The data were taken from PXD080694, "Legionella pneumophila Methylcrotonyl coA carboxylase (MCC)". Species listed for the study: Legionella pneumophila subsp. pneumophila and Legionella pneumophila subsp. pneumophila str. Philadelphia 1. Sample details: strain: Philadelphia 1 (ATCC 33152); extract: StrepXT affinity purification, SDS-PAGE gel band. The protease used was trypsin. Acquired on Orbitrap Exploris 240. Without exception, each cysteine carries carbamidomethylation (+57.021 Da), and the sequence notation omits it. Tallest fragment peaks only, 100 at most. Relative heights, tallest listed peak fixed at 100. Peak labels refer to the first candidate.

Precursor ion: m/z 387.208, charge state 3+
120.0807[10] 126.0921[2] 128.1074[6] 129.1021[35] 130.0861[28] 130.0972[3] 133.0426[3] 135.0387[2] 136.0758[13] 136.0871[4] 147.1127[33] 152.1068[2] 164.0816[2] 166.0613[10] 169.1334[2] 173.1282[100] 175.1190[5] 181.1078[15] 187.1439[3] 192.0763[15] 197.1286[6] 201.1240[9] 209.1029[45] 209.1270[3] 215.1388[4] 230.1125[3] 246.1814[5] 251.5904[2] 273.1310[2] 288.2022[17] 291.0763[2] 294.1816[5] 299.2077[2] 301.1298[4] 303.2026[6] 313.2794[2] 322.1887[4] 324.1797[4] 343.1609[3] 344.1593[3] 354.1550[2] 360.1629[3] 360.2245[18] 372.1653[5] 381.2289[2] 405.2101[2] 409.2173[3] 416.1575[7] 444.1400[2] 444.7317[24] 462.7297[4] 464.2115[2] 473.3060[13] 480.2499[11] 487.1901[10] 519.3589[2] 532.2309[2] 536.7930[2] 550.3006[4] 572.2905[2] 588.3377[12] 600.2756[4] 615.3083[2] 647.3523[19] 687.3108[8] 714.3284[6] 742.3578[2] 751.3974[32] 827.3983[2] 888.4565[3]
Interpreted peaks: 147.1127 -> y1 +K, 246.1814 -> y2 +V, 303.2026 -> y3 +G, 152.1068 -> y3^2, 360.2245 -> y4 +G, 473.3060 -> y5 +I, 588.3377 -> y6 +D, 751.3974 -> y7 +Y, 888.4565 -> y8 +H, 444.7317 -> y8^2, 480.2499 -> y9^2 +A, 536.7930 -> y10^2 +L, 201.1240 -> b2 +SL, 409.2173 -> b4 +AH, 687.3108 -> b6 +YD, 344.1593 -> b6^2, 129.1021 -> y1-H2O, 130.0861 -> y1-NH3, 173.1282 -> a2, 181.1078 -> internal AH-CO, 209.1029 -> internal AH, 301.1298 -> internal HY, 322.1887 -> internal LAH, 343.1609 -> internal DIGG, 372.1653 -> internal AHY, 416.1575 -> internal HYD, 487.1901 -> internal AHYD, 136.0758 -> imm Y
Top hit: SLAHYDIGGVK
Match confidence: 0.99
Modified residues: none | Monoisotopic mass: 1158.6033 Da | Explained intensity: 71% | Backbone bonds with an ion: 10 of 10 | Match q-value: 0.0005 | Organism: Legionella pneumophila | Observed mass: 1158.602 Da | Order not shown by the fragments: none